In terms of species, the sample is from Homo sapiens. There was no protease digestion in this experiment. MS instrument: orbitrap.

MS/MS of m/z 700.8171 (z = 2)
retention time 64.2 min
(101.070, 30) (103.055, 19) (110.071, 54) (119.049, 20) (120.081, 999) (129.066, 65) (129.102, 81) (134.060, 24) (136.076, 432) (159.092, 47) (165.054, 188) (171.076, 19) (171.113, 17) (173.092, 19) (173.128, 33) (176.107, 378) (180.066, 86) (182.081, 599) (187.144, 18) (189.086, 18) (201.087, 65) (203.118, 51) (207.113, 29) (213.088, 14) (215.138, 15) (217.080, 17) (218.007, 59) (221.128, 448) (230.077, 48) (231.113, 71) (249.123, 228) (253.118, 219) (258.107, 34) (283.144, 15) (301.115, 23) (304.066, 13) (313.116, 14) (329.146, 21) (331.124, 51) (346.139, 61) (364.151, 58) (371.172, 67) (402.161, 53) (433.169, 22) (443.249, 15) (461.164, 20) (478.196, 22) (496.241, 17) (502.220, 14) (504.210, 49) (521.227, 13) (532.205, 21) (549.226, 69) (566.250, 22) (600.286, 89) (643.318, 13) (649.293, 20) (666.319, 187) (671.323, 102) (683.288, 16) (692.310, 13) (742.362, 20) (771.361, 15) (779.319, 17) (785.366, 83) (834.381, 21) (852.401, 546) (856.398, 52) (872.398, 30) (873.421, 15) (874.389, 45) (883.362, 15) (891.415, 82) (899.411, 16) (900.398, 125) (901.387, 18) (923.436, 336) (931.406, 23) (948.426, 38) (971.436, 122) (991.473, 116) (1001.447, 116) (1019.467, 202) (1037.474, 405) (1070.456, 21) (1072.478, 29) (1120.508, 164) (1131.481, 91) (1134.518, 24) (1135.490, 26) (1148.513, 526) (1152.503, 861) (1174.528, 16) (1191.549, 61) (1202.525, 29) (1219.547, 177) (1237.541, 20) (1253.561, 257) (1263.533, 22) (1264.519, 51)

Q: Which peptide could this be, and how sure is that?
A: FTDNAWRGAEAY (prob. 0.99)

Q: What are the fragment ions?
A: 101.070 int(GA-CO), 120.081 Imm-F, 129.066 int(GA), 136.076 Imm-Y, 159.092 Imm-W, 173.092 int(AE-CO), 182.081 y1, 189.086 int(TD-CO), 201.087 int(AE), 217.080 int(TD), 221.128 a2, 230.077 int(DN), 231.113 b2-H2O, 249.123 b2, 253.118 y2, 258.107 int(GAE), 301.115 int(DNA), 313.116 int(TDN-H2O), 329.146 int(GAEA), 331.124 int(TDN), 346.139 b3-H2O, 364.151 b3, 402.161 int(TDNA), 461.164 b4-NH3, 478.196 b4, 532.205 b5-NH3, 549.226 b5, 566.250 b10-NH3²⁺, 649.293 y6-NH3, 666.319 y6, 692.310 precursor-NH3²⁺, 834.381 y7-H2O, 852.401 y7, 874.389 b7-NH3, 891.415 b7, 923.436 y8, 931.406 b8-NH3, 948.426 b8, 991.473 a9, 1001.447 b9-H2O, 1019.467 b9, 1037.474 y9, 1131.481 b10-NH3, 1135.490 y10-NH3, 1148.513 b10, 1152.503 y10, 1191.549 a11, 1202.525 b11-NH3, 1219.547 b11, 1253.561 y11

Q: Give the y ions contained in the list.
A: y1, y2, y6, y7, y8, y9, y10 and y11.

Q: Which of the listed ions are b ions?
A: b2, b3, b4, b5, b7, b8, b9, b10 and b11.

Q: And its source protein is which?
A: WD repeat-containing protein 35 (WDR35, Q9P2L0), residues 1019 to 1030.